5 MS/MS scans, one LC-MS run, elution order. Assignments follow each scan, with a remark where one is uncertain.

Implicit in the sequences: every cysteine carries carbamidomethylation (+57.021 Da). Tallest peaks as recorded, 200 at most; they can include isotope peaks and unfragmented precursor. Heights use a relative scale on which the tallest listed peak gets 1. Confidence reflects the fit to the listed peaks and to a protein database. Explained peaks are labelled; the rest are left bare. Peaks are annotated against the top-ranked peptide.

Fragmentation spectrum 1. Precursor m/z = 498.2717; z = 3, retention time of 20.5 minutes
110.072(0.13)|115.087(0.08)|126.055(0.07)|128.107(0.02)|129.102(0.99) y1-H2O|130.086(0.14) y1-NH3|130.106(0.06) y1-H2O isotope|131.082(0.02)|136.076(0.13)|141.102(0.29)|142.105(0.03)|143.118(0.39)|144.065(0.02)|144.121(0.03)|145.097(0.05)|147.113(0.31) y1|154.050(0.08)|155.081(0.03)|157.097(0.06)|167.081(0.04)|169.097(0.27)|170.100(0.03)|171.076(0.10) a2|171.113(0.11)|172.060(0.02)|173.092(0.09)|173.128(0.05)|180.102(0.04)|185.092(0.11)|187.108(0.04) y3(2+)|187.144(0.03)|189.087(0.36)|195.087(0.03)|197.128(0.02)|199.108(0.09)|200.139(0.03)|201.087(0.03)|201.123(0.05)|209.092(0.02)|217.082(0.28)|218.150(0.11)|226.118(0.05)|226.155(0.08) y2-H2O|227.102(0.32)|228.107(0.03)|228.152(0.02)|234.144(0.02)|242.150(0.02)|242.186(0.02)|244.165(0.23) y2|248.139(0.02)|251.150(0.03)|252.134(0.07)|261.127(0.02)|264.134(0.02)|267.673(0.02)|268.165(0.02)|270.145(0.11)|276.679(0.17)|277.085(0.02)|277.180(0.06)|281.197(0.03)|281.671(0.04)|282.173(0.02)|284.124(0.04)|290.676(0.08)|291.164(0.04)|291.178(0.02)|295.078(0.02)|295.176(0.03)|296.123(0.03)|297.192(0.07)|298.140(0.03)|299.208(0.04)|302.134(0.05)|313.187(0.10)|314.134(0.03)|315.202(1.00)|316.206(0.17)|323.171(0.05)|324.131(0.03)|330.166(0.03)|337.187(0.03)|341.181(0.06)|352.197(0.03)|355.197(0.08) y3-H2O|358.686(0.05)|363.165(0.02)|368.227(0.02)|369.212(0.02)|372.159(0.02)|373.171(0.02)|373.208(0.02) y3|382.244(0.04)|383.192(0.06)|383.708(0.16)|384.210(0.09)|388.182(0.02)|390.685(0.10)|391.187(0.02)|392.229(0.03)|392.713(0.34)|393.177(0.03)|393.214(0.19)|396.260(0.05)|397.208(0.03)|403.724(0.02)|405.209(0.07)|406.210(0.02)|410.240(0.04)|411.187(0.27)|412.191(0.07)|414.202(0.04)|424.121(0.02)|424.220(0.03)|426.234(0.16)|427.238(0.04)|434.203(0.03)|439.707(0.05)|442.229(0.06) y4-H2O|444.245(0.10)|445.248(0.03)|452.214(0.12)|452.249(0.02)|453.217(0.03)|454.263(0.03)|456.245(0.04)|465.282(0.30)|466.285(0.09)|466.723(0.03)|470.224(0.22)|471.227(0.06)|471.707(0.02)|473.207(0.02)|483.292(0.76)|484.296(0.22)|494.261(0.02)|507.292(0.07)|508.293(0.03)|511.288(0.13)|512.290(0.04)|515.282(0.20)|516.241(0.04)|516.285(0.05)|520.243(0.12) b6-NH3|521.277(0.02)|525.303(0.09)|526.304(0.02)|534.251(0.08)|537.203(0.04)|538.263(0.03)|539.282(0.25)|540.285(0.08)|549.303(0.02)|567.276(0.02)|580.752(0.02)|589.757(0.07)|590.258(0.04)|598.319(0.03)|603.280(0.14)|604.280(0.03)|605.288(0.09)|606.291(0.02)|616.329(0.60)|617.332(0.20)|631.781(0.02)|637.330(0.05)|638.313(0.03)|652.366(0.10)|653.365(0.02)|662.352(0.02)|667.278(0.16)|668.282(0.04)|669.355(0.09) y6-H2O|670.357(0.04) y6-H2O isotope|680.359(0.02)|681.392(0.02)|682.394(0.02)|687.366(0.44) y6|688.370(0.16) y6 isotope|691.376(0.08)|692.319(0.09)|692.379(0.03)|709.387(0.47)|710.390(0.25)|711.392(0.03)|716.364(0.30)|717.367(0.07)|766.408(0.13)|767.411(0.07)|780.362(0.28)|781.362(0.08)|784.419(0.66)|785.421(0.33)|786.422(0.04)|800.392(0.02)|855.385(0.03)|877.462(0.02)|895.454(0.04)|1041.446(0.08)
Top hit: (-17.03)-QSGIPAGLVINSEPK
P(correct): 0.65
Runners-up: none

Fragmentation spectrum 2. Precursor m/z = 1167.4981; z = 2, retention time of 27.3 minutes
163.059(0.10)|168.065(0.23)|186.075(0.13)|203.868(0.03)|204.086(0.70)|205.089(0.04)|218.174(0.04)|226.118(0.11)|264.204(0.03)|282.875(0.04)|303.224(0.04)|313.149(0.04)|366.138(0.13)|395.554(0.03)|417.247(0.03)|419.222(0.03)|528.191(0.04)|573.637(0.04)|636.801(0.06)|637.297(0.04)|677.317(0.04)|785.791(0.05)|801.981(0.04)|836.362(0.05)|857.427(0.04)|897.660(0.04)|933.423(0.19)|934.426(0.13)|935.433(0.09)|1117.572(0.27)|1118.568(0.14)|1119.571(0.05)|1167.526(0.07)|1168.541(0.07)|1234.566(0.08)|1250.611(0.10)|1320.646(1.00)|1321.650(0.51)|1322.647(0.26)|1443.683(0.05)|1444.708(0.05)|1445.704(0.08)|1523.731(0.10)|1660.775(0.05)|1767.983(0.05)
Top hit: unidentified

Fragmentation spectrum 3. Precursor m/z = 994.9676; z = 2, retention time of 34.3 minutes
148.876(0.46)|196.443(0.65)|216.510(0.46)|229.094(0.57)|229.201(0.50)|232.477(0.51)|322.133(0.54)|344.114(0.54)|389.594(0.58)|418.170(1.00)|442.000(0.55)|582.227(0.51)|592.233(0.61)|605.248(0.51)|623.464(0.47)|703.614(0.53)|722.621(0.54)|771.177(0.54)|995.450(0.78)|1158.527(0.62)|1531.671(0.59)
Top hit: unknown

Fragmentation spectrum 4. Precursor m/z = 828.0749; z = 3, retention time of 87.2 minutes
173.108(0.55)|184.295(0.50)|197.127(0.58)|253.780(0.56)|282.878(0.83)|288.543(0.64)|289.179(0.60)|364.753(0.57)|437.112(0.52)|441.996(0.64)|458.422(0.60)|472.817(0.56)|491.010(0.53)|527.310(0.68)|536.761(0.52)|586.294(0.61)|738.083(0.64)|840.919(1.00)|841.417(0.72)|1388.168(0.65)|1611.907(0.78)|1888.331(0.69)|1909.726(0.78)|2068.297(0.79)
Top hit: unidentified

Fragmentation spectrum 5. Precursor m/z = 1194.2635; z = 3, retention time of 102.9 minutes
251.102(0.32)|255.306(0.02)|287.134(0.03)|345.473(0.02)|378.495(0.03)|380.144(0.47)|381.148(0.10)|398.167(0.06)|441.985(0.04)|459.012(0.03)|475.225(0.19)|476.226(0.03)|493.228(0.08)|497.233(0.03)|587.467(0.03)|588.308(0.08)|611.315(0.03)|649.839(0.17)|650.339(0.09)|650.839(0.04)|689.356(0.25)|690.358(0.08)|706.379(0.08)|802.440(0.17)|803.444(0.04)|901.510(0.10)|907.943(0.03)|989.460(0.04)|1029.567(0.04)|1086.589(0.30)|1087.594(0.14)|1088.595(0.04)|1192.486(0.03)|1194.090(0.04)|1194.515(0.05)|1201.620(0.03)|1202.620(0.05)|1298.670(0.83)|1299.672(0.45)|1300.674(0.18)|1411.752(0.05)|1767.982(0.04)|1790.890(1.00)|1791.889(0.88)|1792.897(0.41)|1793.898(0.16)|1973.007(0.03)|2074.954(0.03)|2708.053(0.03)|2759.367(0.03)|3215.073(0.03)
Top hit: unassigned

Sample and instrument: Species sampled: Sparus aurata. Conditions of this sample: material: skin mucus; treatment: hypoxia. Protein cleavage by trypsin. Measured on Q Exactive.